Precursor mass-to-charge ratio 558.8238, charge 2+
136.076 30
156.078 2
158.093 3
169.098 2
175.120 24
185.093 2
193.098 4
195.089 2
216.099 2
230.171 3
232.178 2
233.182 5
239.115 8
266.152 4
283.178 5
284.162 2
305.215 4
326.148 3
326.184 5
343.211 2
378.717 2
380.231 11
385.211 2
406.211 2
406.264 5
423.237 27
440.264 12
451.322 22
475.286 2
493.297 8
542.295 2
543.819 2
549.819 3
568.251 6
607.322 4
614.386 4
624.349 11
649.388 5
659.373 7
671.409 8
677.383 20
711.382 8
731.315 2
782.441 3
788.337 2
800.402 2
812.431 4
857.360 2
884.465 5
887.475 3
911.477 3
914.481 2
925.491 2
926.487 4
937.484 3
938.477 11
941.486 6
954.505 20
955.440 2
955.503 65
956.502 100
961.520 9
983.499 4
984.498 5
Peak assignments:
| m/z | ion |
|---|---|
| 158.093 | y1-17 |
| 175.120 | y1 |
| 266.152 | internal-PPA |
| 305.215 | intact tag |
| 326.184 | y3-17 |
| 343.211 | y3 |
| 406.264 | b1 |
| 423.237 | y4-17 |
| 440.264 | y4 |
| 475.286 | b2-18 |
| 493.297 | b2 |
| 549.819 | precursor-18^2+ |
| 607.322 | y6-17 |
| 624.349 | y6 |
| 649.388 | a4 |
| 659.373 | b4-18 |
| 677.383 | b4 |
| 711.382 | y7 |
Best hit: [TMTpro]-TSPSPPAR
Probability correct: 99%
Modified residues: a TMTpro tag on the N-terminus; Chemical formula: C42[13C]7H82N12[15N]2O15; Calculated monoisotopic mass: 1115.6260 Da; Matched intensity: 29%; Neutral mass: 1115.633 Da; Residues the ladder does not order: P3-S4, P6-A7

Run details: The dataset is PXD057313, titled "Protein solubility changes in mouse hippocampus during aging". The sample was sourced from Mus musculus. Cleavage enzyme: trypsin. Mass spectrometer Orbitrap Exploris 480, fragmentation HCD.